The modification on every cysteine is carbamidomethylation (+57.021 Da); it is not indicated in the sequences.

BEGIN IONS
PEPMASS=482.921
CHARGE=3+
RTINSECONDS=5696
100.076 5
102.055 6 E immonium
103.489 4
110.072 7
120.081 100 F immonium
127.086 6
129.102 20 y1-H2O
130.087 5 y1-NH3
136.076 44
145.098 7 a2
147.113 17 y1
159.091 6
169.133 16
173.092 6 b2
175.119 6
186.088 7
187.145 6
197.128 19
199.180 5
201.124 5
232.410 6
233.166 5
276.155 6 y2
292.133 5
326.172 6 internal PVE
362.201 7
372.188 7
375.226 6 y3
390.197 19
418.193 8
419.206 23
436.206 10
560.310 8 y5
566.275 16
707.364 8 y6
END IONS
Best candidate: ATPVELEFGQVEK 99%
Mods: none | Molecular formula: C65H103N15O22 | Monoisotopic mass: 1445.7402 Da | Precursor neutral mass: 1445.741 Da

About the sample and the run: The digestion used trypsin. Fragmentation: HCD; instrument: Q Exactive HF.